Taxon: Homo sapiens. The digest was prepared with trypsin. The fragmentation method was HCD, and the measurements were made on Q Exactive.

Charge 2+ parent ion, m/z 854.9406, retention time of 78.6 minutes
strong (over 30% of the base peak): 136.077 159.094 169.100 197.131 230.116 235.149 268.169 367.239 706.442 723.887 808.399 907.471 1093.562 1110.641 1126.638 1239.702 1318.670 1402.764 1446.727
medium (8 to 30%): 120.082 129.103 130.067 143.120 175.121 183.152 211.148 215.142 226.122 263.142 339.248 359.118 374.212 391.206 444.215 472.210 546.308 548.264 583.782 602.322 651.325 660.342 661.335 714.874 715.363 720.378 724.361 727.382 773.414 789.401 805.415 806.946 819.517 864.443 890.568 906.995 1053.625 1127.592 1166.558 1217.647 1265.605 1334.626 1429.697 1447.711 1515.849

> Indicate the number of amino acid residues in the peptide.
Length: 14 residues.

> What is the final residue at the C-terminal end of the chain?
Arginine [R].

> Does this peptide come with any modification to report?
No, there is none to report.

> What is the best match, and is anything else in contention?
YVQPQWVFDSVNAR
Confidence: very high, 99%

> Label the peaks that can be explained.
120.082 [imm. F], 136.077 [imm. Y], 159.094 [imm. W], 175.121 [y1+], 235.149 [a2+], 263.142 [b2+], 391.206 [b3+], 546.308 [y5+], 651.325 [y11-NH3++], 661.335 [y6+], 714.874 [y12-H2O++], 715.363 [y12-NH3++], 773.414 [y13++], 808.399 [y7+], 907.471 [y8+], 1093.562 [y9+], 1318.670 [y11+], 1429.697 [y12-NH3+], 1446.727 [y12+]

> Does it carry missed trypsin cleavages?
Missed cleavages: none.

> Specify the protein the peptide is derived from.
Pescadillo homolog (PES1, O00541), residues 392 to 405.